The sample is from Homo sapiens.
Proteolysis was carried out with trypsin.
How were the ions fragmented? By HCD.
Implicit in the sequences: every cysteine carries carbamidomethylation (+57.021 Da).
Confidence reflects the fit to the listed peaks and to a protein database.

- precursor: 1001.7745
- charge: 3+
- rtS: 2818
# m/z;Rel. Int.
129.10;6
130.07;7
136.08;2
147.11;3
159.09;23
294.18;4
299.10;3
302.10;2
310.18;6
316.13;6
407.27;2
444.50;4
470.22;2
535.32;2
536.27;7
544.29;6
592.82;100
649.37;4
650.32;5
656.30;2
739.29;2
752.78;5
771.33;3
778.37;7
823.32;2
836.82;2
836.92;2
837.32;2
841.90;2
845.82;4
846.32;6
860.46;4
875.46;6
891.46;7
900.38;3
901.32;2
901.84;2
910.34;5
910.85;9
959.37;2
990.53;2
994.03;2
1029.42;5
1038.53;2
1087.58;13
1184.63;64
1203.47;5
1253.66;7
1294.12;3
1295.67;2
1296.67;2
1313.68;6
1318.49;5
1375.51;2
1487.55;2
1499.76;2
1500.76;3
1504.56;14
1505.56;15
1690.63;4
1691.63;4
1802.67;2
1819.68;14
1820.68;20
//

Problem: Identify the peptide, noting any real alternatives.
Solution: (+43.01)-KPEDWDEEMDGEWEPPVIQNPEYK, probability 0.99

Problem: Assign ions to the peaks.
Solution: 129.10: y1-18; 136.08: Imm-Y; 147.11: y1; 159.09: Imm-W; 294.18: int. PPV; 302.10: int. DGE; 310.18: y2; 316.13: int. EW; 407.27: int. PPVI; 535.32: int. PPVIQ; 536.27: y4; 544.29: y9^2+; 592.82: y10^2+; 649.37: int. PPVIQN; 650.32: y5; 752.78: b12^2+; 778.37: y6; 836.82: b13-18^2+; 837.32: b13-18^2+ 13C; 845.82: b13^2+; 846.32: b13^2+ 13C; 891.46: y7; 910.34: b14^2+; 910.85: b14^2+ 13C; 990.53: y8; 1087.58: y9; 1184.63: y10; 1203.47: b9; 1295.67: y11-18; 1296.67: y11-18 13C; 1313.68: y11; 1318.49: b10; 1375.51: b11; 1499.76: y12; 1500.76: y12 13C; 1504.56: b12; 1505.56: b12 13C; 1690.63: b13; 1691.63: b13 13C; 1819.68: b14; 1820.68: b14 13C

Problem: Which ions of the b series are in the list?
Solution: b9, b10, b11, b12, b13 and b14.